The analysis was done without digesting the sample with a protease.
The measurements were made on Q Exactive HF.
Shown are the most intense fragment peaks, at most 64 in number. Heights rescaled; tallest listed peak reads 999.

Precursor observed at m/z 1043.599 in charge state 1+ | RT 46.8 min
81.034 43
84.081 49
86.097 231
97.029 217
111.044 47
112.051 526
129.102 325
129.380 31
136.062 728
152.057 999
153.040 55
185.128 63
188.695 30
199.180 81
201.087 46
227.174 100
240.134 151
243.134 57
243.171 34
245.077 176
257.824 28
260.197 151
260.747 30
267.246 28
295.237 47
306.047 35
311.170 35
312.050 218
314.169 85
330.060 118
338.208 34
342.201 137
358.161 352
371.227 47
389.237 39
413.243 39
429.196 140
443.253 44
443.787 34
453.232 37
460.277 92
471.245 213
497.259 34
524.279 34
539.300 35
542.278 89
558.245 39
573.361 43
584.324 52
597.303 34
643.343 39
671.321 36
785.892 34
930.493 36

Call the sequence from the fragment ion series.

Precursor (1+) at m/z 1043.599: neutral mass 1042.592 Da.

y-ion series, C-terminus onward, starting at 19.018 (water plus a proton):
y2 260.197: +241.179 = a gap consistent with K + L/I
y3 389.237: +129.040 = E
y4 460.277: +71.040 = A
y5 573.361: +113.084 = L/I
From the last y ion up to MH+: 470.24 = an unread stretch

From the N-terminus, the b series, with one proton (1.007) as its origin:
b2 227.174: +226.167 = possibly L/I + L/I
b3 342.201: +115.027 = D
b4 471.245: +129.044 = E
b5 584.324: +113.079 = L/I

Result: [226.167]DELAE[241.179], incomplete where a mass is shown. Any L could be I.

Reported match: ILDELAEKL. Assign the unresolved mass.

IL accounts for the 226.167 gap (calc. 226.168).
KL accounts for the 241.179 gap (calc. 241.179).
Peptide mass: 1042.591 Da (calculated).

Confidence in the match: 99%
Peak identities:
ion	m/z
K-17 immonium	84.081
L/I immonium	86.097
a_2	199.180
b_2	227.174
y_2	260.197
b_3	342.201
y_3-18	371.227
y_3	389.237
y_4-17	443.253
b_4-18	453.232
y_4	460.277
b_4	471.245
y_5	573.361
b_5	584.324